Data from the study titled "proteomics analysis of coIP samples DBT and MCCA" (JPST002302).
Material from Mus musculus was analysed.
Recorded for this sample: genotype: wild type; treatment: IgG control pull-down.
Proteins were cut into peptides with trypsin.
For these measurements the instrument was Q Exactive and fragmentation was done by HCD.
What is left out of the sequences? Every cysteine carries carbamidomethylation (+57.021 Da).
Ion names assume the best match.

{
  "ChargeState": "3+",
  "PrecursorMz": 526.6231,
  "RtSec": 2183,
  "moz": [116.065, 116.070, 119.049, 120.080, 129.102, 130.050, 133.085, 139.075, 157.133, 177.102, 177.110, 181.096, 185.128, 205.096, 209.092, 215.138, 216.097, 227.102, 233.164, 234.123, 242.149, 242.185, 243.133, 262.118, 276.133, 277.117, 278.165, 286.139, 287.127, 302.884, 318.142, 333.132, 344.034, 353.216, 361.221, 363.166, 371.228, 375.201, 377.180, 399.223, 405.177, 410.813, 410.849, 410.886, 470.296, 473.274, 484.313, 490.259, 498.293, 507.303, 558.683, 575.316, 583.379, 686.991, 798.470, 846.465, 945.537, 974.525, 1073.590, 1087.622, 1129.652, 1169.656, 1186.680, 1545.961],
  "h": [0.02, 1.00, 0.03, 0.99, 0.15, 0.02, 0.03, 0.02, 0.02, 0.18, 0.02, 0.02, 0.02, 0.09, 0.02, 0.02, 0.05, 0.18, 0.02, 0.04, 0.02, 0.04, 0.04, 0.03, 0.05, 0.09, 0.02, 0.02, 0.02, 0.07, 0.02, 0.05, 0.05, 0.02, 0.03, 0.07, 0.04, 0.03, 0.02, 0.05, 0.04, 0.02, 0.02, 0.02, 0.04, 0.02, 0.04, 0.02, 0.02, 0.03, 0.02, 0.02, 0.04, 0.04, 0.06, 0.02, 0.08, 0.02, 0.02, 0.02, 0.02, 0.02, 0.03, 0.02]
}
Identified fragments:
116.070,y1 +P
242.185,b2 +LK
371.228,b3 +E
484.313,b4 +I
583.379,b5 +V
798.470,b7 +TN
945.537,b8 +F
473.274,b8^2
1129.652,b10 +LA
1186.680,b11 +G
227.102,y2-H2O
353.216,b3-H2O
177.110,b3-H2O^2
1169.656,b11-NH3
157.133,internal LA-CO
177.102,internal GF-CO
185.128,internal LA
205.096,internal GF
215.138,internal EI-CO
216.097,internal TN
234.123,internal NF-CO
242.149,internal LAG
243.133,internal EI
262.118,internal NF
276.133,internal AGF
277.117,internal FE
363.166,internal TNF
375.201,internal NFL
405.177,internal AGFE
470.296,internal KEIV
120.080,immonium F
Peptide: LKEIVTNFLAGFEP (99%)
Modified residues: none
Calculated monoisotopic mass: 1576.8501 Da
Precursor mass error: -1.7 ppm
Intensity explained: 78%
Cleavages seen: 9 of 13
Neutral mass: 1576.847 Da
Order not fixed by the main ion series: L1-K2, T6-N7, L9-A10, F12-E13